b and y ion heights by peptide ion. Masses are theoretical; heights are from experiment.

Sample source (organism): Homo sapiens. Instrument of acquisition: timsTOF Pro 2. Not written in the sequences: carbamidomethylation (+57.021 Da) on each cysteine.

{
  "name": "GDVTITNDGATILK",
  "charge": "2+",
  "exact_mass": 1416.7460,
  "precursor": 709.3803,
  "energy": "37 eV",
  "x": [260.197, 272.124, 373.172, 474.329, 486.256, 545.366, 587.304, 602.387, 701.346, 717.414, 831.457, 932.505, 1045.589, 1146.636, 1271.648],
  "rel": [12, 31, 26, 18, 26, 19, 30, 24, 18, 15, 29, 100, 47, 35, 3],
  "ion": ["y_2", "b_3", "b_4", "y_4", "b_5", "y_5", "b_6", "y_6", "b_7", "y_7", "y_8", "y_9", "y_10", "y_11", "b_13"]
}

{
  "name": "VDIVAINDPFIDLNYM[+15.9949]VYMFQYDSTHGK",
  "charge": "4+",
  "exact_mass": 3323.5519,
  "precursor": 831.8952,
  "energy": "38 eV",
  "x": [215.103, 328.187, 427.255, 442.241, 468.215, 498.292, 529.273, 607.269, 611.376, 644.300, 688.801, 725.419, 807.363, 811.853, 840.446, 893.384, 935.422, 937.499, 950.406, 1006.948, 1064.461, 1082.490, 1084.567, 1121.003, 1194.537, 1213.531, 1243.064, 1300.577, 1376.594, 1475.662],
  "rel": [66, 95, 93, 61, 100, 68, 41, 42, 92, 36, 80, 15, 52, 51, 60, 85, 28, 44, 75, 85, 76, 65, 62, 56, 86, 73, 79, 70, 42, 25],
  "ion": ["b_2", "b_3", "b_4", "y_4", "y_8++", "b_5", "y_5", "y_10++", "b_6", "y_6", "y_11++", "b_7", "y_7", "y_13++", "b_8", "y_14++", "y_8", "b_9", "y_15++", "y_16++", "y_17++", "y_9", "b_10", "y_18++", "y_19++", "y_10", "y_20++", "y_21++", "y_11", "y_12"]
}

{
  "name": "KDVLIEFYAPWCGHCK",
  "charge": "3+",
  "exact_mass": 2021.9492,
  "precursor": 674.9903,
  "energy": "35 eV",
  "x": [244.129, 307.143, 343.198, 423.242, 424.171, 444.202, 456.282, 472.697, 501.224, 508.215, 569.366, 661.254, 681.858, 698.408, 727.803, 790.384, 840.887, 845.477, 847.334, 944.387, 1008.540, 1015.424, 1079.577, 1178.487, 1325.555],
  "rel": [2, 15, 20, 10, 16, 35, 34, 64, 48, 19, 65, 58, 17, 33, 26, 18, 20, 79, 61, 100, 39, 18, 16, 22, 13],
  "ion": ["b_2", "y_2", "b_3", "b_7++", "y_6++", "y_3", "b_4", "y_7++", "y_4", "y_8++", "b_5", "y_5", "b_11++", "b_6", "y_11++", "b_13++", "y_13++", "b_7", "y_6", "y_7", "b_8", "y_8", "b_9", "y_9", "y_10"]
}

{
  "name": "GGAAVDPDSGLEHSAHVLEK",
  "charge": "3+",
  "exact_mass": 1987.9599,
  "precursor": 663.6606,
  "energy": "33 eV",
  "x": [257.124, 276.155, 356.193, 389.239, 460.751, 471.220, 610.325, 625.367, 711.355, 759.881, 783.436, 817.394, 866.929, 902.447, 920.495, 937.966, 1049.537, 1162.621, 1421.702, 1518.755],
  "rel": [81, 36, 51, 67, 51, 34, 5, 27, 47, 100, 53, 68, 62, 61, 30, 54, 42, 55, 35, 5],
  "ion": ["b_4", "y_2", "b_5", "y_3", "y_8++", "b_6", "y_11++", "y_5", "y_13++", "y_14++", "y_7", "y_15++", "y_16++", "y_17++", "y_8", "y_18++", "y_9", "y_10", "y_13", "y_14"]
}